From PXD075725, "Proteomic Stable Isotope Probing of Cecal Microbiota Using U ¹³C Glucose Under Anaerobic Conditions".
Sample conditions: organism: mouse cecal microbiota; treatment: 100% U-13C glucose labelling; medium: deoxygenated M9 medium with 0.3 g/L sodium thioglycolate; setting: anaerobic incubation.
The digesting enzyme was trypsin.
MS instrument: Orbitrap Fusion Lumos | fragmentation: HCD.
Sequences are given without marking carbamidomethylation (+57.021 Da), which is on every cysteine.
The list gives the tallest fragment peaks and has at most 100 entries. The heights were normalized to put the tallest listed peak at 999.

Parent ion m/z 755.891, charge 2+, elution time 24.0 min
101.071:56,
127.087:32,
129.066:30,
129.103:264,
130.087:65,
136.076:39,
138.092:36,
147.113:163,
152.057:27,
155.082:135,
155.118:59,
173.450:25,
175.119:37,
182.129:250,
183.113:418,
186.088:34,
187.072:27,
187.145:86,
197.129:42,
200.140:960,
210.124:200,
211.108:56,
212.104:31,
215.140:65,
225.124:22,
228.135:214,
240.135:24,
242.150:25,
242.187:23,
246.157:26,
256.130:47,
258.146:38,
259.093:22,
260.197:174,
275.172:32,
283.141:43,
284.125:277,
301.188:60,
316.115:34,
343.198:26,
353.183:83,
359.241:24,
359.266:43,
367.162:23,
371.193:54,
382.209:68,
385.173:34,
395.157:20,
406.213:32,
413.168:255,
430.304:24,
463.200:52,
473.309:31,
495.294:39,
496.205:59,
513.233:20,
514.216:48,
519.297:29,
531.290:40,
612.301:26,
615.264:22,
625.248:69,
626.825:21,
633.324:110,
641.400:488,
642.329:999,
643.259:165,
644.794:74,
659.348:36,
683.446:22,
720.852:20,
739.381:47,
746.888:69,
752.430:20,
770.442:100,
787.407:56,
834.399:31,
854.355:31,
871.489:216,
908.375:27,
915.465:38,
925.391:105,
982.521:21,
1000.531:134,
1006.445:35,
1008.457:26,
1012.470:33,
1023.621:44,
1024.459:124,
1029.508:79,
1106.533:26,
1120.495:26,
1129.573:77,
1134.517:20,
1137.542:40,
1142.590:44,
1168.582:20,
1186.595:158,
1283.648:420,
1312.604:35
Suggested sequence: QVPGEETEPNAVIK (prob. 99%)
Formula: C65H107N17O24
Calculated monoisotopic mass: 1509.7675 Da
Measured neutral mass: 1509.767 Da
Order not shown by the fragments: Q1-V2, P9-N10
What each peak is: y1 at 147.113, y2 at 260.197, y3 at 359.266, y4 at 430.304, y6 at 641.400, y7 at 770.442, y8 at 871.489, y9 at 1000.531, y10 at 1129.573, y11 at 1186.595, y12 at 1283.648, y12 2+ at 642.329, b2 at 228.135, b4 at 382.209, y1-H2O at 129.103, y1-NH3 at 130.087, y2-H2O at 242.187, y7-H2O at 752.430, y9-H2O at 982.521, y11-H2O at 1168.582, y12-H2O 2+ at 633.324, b2-H2O at 210.124, b2-NH3 at 211.108, b11-H2O at 1134.517, a1 at 101.071, a2 at 200.140, p-H2O 2+ at 746.888, int PG-CO at 127.087, int PG at 155.082, int NA at 186.088, int GE at 187.072, int VP at 197.129, int PN at 212.104, int EE at 259.093, int PNA at 283.141, int PGE at 284.125, int GEE at 316.115, int PGEE at 413.168, int PNAVI at 495.294, int PGEET at 514.216, int PGEETE at 643.259